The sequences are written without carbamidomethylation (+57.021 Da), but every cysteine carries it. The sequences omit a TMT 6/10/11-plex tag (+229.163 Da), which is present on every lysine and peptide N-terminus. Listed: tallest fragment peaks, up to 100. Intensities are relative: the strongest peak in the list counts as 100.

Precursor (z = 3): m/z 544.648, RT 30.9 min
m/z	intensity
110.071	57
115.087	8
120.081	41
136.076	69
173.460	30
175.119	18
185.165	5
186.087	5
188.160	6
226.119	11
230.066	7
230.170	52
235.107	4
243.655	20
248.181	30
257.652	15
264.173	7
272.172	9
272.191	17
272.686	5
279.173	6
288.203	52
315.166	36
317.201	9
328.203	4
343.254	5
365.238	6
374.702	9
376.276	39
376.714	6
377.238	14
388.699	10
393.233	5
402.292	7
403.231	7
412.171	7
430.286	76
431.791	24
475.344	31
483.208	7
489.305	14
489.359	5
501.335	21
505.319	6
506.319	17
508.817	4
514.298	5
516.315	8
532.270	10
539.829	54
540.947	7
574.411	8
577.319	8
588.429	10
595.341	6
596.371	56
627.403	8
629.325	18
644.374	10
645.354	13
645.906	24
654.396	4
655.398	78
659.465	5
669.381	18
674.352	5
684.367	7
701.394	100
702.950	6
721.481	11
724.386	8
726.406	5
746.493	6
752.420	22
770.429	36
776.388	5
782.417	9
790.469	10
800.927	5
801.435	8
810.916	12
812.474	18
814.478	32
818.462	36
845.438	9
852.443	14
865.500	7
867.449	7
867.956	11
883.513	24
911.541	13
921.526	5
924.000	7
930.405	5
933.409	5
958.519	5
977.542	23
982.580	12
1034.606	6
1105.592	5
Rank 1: SIPQYLGQLDIR, high
Molecular formula: C71[13C]4H123N18[15N]O21 | Taxon: Homo sapiens | Precursor neutral mass: 1630.922 Da | Order not shown by the fragments: none
Ion assignments: y1 +R 175.12 | y2 +I 288.20 | y3 +D 403.23 | y4 +L 516.32 | y5 +Q 644.37 | y6 +G 701.39 | y7 +L 814.48 | y8 +Y 977.54 | y9 +Q 1105.59 | b1 +S 317.20 | b2 +I 430.29 | b4 +PQ 655.40 | b5 +Y 818.46 | y6-17 684.37 | b5-17 801.44 | a2 402.29 | a4 627.40 | a5 790.47 | immonium Y 136.08 | tag ion 230.17

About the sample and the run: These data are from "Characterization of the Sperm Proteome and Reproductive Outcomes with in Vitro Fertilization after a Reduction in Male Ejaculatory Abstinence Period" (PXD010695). The origin of the sample is Homo sapiens. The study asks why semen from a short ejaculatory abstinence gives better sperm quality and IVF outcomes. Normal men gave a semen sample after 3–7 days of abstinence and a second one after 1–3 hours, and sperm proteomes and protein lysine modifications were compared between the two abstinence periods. Recorded for this sample: material: sperm from semen; clinical group: normal. The proteins had been digested by trypsin. Instrument and fragmentation method: Orbitrap Fusion, HCD.